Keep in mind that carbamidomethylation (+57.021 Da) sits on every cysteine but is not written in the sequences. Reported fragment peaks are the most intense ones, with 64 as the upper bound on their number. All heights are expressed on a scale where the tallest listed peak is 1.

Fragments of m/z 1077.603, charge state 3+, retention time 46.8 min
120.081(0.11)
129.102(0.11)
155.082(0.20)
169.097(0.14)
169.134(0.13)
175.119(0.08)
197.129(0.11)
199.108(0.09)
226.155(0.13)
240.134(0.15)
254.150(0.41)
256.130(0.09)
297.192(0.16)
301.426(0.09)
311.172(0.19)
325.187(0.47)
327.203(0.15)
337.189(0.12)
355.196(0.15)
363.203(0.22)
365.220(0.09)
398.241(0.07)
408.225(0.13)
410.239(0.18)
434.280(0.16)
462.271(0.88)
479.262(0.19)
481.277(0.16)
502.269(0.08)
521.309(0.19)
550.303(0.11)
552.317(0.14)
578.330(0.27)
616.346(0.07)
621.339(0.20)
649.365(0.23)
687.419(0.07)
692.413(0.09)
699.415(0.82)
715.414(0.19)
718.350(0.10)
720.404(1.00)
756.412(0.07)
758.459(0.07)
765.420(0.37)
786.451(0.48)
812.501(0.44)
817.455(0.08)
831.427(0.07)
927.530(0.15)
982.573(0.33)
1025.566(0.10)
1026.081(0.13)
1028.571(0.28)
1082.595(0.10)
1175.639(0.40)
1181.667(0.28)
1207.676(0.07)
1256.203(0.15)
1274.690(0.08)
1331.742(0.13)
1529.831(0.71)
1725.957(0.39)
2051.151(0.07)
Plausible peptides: {"AAPAPAAAVPPPAVPGVAPVPTGVFTDIPISNIR": "very strong, 99%"}
PTMs: none
Formula: C150H240N38O41
Explained intensity: 76%
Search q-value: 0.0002
Order not fixed by the main ion series: A1-P3, P11-A13, P15-A18, P19-V20, P21-T22, G23-V24, P29-I33
Peak assignments:
- 120.081: immonium F
- 155.082: PG internal
- 169.097: AP internal
- 169.134: VP-CO internal
- 175.119: y1
- 197.129: VP internal
- 199.108: PT internal
- 240.134: b3
- 254.150: VPG internal
- 256.130: PTG internal
- 311.172: b4
- 325.187: AVPG internal
- 337.189: APAP internal
- 355.196: VPTG internal
- 363.203: PPPA internal
- 365.220: AVPP internal
- 398.241: y7-NH3^2
- 408.225: b5
- 410.239: PAAAV internal
- 462.271: PPPAV internal
- 479.262: b6
- 502.269: PTGVF internal
- 521.309: PAVPGV internal
- 550.303: b7
- 621.339: b8
- 692.413: a9
- 699.415: y6
- 720.404: b9
- 756.412: y14-H2O^2
- 765.420: y14^2
- 812.501: y7
- 817.455: b10
- 927.530: y8
- 1025.566: y20^2
- 1028.571: y9
- 1082.595: b13
- 1175.639: y10
- 1181.667: b14
- 1207.676: y24^2
- 1256.203: y25^2
- 1331.742: y12
- 1529.831: y14
- 1725.957: y16

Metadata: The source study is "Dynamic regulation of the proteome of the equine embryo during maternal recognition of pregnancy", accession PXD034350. Sample origin: Equus caballus. Embryo samples concentrated on 10K Amicon filters, short SDS-PAGE, in-gel reduction, alkylation, LysC and trypsin digestion; nano-LC on a 50 cm C18 EasySpray column coupled to a Q Exactive HF-X, data-dependent acquisition, MaxQuant analysis. The sample: material: embryo (conceptus). The enzyme used for digestion was trypsin. Fragmentation mode: HCD.